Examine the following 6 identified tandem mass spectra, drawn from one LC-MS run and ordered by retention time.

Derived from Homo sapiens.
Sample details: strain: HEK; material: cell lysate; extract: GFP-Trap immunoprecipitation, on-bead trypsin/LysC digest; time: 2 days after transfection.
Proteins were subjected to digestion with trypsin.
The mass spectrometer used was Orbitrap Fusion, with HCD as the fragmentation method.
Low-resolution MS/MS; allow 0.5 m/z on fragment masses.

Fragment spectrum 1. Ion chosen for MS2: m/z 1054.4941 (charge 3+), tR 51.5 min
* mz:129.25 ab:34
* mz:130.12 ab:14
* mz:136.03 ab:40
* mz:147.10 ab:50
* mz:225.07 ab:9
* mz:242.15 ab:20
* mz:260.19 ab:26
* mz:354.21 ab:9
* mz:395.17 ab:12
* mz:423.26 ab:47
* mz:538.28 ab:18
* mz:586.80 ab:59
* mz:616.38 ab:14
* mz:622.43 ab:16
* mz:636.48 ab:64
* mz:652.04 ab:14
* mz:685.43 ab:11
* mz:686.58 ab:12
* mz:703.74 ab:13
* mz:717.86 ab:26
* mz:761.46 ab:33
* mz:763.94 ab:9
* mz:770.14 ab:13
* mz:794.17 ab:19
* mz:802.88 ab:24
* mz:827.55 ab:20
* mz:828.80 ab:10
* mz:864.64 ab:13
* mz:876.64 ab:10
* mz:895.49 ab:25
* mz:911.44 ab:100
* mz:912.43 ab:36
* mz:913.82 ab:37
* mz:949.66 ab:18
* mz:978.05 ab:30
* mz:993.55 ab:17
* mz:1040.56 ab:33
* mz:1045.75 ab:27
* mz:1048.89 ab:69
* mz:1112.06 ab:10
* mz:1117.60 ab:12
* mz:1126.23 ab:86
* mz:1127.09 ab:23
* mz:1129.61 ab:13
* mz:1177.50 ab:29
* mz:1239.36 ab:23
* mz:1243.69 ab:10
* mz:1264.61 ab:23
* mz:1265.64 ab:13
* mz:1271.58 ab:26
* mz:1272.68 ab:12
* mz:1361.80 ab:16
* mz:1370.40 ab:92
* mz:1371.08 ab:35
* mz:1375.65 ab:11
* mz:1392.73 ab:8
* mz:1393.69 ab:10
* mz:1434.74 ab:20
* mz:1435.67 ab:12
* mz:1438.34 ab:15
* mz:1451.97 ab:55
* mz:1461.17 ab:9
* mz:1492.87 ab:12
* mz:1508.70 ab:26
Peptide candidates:
* IQSHSRGEYNVYSTFQSHEPEFDYLK, probability 99%
Cleavages seen: 16 of 25
Identified fragments: 136.03 [imm. Y] | 147.10 [y1] | 225.07 [b2-NH3] | 242.15 [b2] | 260.19 [y2] | 423.26 [y3] | 538.28 [y4] | 586.80 [b10++] | 636.48 [b11++] | 685.43 [y5] | 717.86 [b12++] | 761.46 [b13++] | 802.88 [b14-H2O++] | 864.64 [y14++] | 876.64 [b15-H2O++] | 895.49 [b8] | 911.44 [y7] | 912.43 [y7 iso1] | 913.82 [b23+++] | 949.66 [b16++] | 1040.56 [y8] | 1126.23 [b19++] | 1177.50 [y9] | 1239.36 [b21++] | 1264.61 [y10] | 1265.64 [y10 iso1] | 1271.58 [b11] | 1272.68 [b11 iso1] | 1370.40 [b23++] | 1375.65 [y11-NH3] | 1392.73 [y11] | 1434.74 [b12] | 1435.67 [b12 iso1] | 1451.97 [b24++]

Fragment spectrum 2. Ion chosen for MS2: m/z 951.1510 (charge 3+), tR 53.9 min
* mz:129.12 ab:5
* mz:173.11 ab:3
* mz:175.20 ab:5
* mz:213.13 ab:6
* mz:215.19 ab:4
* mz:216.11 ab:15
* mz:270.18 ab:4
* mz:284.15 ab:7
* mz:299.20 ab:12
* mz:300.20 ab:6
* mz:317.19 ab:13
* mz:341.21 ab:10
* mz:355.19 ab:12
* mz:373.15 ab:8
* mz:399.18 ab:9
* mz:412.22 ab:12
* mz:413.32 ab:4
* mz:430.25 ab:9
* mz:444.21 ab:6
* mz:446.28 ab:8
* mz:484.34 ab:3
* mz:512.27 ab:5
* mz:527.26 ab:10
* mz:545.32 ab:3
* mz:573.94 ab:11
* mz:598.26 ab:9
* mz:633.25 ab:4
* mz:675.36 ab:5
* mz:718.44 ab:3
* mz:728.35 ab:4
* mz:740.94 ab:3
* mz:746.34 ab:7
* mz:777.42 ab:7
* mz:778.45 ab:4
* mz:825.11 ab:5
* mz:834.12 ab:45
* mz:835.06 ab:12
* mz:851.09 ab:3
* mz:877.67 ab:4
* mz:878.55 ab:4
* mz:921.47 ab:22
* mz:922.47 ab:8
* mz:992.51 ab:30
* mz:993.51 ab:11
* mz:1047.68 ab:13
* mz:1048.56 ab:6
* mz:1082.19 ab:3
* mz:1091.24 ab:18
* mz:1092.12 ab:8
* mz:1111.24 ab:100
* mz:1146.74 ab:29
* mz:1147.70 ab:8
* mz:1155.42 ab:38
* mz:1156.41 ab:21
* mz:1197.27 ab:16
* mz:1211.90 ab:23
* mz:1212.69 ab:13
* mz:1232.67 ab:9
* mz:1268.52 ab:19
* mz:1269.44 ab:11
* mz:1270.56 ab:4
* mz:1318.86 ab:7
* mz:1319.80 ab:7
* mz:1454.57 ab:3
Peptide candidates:
* SQTIIQSGAVIDCEDKNGNTPLHIAAR, probability 90%
Identified fragments: 175.20 [y1] | 216.11 [b2] | 284.15 [y5++] | 299.20 [y3-H2O or b3-H2O] | 317.19 [y3 or b3] | 341.21 [y6++] | 412.22 [b4-H2O or y4-H2O] | 430.25 [y4 or b4] | 777.42 [y7] | 778.45 [y7 iso1] | 877.67 [y16++] | 921.47 [b18-H2O++] | 992.51 [y9] | 993.51 [y9 iso1] | 1047.68 [y20++] | 1082.19 [y21-H2O++] | 1091.24 [y21++] | 1155.42 [y22++] | 1211.90 [y23++ or b23++] | 1268.52 [y24++ or b24++] | 1318.86 [y25++]

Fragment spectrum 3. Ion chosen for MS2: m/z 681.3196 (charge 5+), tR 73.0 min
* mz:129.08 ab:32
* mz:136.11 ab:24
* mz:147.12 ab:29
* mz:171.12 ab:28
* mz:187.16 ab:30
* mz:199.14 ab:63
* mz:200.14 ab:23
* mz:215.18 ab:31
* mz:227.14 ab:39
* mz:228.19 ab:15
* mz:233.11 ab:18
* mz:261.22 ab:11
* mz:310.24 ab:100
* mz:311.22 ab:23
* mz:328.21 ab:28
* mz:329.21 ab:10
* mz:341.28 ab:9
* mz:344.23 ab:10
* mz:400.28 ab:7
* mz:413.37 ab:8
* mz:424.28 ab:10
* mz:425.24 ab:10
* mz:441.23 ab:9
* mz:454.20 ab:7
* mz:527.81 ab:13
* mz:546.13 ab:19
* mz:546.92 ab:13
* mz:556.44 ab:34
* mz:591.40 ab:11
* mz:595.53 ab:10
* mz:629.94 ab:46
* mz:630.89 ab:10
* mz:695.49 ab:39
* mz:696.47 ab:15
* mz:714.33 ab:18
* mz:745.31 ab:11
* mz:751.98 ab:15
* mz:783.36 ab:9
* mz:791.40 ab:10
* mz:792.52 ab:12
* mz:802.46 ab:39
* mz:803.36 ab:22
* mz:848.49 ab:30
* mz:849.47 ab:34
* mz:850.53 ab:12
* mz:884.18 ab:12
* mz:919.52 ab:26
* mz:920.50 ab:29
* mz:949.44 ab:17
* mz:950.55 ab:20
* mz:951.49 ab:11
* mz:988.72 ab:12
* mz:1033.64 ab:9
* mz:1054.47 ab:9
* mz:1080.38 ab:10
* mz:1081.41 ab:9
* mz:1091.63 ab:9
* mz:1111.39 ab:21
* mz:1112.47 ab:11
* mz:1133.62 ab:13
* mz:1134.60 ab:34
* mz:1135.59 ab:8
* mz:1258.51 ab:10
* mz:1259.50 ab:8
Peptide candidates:
* TPELNLDQFHDKTPYTIMFGPDKCGEDYK, probability 90%
Identified fragments: 129.08 [y1-H2O] | 136.11 [imm. Y] | 147.12 [y1] | 171.12 [a2] | 199.14 [b2] | 310.24 [y2] | 328.21 [b3] | 425.24 [y3] | 441.23 [b4] | 527.81 [y9++] | 556.44 [y10++] | 629.94 [y11++] | 695.49 [y12++] | 714.33 [y6] | 751.98 [y13++] | 783.36 [b7] | 802.46 [y14++] | 884.18 [y15++] | 1054.47 [y9] | 1111.39 [y10] | 1112.47 [y10 iso1] | 1258.51 [y11] | 1259.50 [y11 iso1]

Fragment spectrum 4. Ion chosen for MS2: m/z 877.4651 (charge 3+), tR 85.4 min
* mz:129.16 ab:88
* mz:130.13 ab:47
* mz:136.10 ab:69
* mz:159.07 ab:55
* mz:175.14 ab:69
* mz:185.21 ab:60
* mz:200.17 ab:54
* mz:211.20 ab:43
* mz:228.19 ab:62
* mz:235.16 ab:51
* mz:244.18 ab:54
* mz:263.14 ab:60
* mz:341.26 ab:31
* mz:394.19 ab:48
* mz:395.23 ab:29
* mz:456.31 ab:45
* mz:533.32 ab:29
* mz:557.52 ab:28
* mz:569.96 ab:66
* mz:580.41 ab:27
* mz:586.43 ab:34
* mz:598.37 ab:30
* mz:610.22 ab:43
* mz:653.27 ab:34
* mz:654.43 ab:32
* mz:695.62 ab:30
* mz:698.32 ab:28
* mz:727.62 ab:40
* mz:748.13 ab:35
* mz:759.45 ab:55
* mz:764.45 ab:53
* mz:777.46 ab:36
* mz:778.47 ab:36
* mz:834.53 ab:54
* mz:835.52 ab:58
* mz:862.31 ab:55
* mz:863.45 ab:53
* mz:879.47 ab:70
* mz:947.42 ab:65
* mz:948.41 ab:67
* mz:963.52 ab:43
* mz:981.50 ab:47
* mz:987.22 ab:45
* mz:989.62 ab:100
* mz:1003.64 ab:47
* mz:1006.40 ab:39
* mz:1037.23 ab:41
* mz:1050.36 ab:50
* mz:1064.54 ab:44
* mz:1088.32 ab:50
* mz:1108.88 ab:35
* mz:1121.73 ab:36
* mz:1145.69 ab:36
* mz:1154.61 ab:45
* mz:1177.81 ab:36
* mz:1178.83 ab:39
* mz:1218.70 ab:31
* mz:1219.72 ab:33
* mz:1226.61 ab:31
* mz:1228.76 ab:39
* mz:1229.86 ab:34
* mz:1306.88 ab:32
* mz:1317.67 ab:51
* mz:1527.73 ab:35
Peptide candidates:
* ALRDAGLAVRDVSELTGFPEMLGGR, probability 99%
Cleavages seen: 10 of 24
Identified fragments: 175.14 [y1] | 185.21 [b2] | 341.26 [b3] | 456.31 [b4] | 533.32 [y5] | 580.41 [y11-H2O++] | 727.62 [b14++] | 759.45 [y7] | 764.45 [y22+++] | 834.53 [b16++] | 963.52 [y9] | 1064.54 [y10] | 1088.32 [y21++] | 1145.69 [y22++] | 1177.81 [y11] | 1228.76 [b24++] | 1306.88 [y12]

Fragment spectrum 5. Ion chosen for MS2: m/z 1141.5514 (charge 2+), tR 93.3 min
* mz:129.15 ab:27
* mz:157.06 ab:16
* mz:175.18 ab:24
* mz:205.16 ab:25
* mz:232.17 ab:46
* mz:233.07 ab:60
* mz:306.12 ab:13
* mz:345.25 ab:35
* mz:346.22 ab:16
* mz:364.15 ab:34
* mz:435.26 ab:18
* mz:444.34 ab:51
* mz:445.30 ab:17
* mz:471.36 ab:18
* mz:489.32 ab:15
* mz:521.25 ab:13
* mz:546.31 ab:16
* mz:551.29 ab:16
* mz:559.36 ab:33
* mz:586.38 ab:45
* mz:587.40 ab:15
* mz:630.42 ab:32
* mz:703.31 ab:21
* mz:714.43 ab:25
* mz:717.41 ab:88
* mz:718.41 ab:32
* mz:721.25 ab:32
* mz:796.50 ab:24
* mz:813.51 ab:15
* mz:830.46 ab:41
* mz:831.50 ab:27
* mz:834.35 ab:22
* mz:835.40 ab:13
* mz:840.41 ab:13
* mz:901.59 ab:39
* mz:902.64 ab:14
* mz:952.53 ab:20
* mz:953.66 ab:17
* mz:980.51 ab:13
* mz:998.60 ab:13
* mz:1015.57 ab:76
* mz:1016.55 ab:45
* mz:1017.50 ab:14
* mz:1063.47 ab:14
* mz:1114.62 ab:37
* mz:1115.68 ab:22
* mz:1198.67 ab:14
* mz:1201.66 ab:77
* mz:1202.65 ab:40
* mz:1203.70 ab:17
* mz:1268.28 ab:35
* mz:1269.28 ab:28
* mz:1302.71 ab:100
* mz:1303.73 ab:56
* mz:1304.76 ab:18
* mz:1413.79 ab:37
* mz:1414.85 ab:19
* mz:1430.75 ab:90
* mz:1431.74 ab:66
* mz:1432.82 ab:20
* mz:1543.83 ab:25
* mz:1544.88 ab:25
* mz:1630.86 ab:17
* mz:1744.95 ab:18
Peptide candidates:
* TMMACGGSIQTSVNALSADVLGR, probability 90%
Identified fragments: 157.06 [y1-H2O] | 175.18 [y1] | 205.16 [a2] | 232.17 [y2] | 233.07 [b2] | 345.25 [y3] | 364.15 [b3] | 435.26 [b4] | 444.34 [y4] | 445.30 [y4 iso1] | 559.36 [y5] | 630.42 [y6] | 717.41 [y7] | 718.41 [y7 iso1] | 721.25 [b8-H2O] | 813.51 [y8-NH3] | 830.46 [y8] | 831.50 [y8 iso1] | 834.35 [b9-H2O] | 835.40 [b9-H2O iso1] | 901.59 [y9] | 902.64 [y9 iso1] | 980.51 [b10] | 998.60 [y10-NH3] | 1015.57 [y10] | 1016.55 [y10 iso1] | 1063.47 [b11-H2O] | 1114.62 [y11] | 1115.68 [y11 iso1] | 1201.66 [y12] | 1202.65 [y12 iso1] | 1302.71 [y13] | 1303.73 [y13 iso1] | 1413.79 [y14-NH3] | 1414.85 [y14-NH3 iso1] | 1430.75 [y14] | 1431.74 [y14 iso1] | 1543.83 [y15] | 1544.88 [y15 iso1] | 1630.86 [y16] | 1744.95 [y18]

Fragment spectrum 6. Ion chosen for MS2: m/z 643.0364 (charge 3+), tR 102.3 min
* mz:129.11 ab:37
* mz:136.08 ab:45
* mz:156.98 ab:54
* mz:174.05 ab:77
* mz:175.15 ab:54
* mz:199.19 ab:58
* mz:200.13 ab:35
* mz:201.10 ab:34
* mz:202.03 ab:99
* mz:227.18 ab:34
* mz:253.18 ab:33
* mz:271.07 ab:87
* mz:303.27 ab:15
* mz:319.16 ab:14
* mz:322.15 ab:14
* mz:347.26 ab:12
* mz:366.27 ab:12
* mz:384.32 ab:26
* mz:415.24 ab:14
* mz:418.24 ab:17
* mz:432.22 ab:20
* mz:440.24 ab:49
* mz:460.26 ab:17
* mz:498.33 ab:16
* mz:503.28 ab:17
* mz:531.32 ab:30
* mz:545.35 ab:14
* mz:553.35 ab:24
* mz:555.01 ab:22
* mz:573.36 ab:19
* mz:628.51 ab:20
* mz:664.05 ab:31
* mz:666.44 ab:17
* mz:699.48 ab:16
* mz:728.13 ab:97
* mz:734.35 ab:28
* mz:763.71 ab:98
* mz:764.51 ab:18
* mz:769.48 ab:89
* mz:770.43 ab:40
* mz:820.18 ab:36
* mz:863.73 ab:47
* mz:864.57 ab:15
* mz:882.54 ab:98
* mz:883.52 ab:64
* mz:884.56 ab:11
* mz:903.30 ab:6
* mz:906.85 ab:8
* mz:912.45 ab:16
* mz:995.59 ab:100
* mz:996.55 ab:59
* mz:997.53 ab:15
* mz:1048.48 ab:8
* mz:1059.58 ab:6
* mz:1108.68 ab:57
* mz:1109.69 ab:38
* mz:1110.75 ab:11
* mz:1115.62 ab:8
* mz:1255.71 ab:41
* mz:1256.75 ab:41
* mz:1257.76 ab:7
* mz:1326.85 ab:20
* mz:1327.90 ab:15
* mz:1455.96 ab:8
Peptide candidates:
* NSSLAGAAFLLLCLLHKR, probability 90%
Identified fragments: 174.05 [a2] | 202.03 [b2] | 271.07 [b3-H2O] | 303.27 [y2] | 440.24 [y3] | 498.33 [y8++] | 553.35 [y4] | 555.01 [y9++] | 573.36 [a7] | 628.51 [y10++] | 664.05 [y11++] | 666.44 [y5] | 699.48 [y12++] | 728.13 [y13++] | 763.71 [y14++] | 769.48 [y6] | 770.43 [y6 iso1] | 820.18 [y15++] | 863.73 [y16++] | 882.54 [y7] | 883.52 [y7 iso1] | 906.85 [y17++] | 995.59 [y8] | 996.55 [y8 iso1] | 1108.68 [y9] | 1109.69 [y9 iso1] | 1255.71 [y10] | 1256.75 [y10 iso1] | 1326.85 [y11] | 1327.90 [y11 iso1]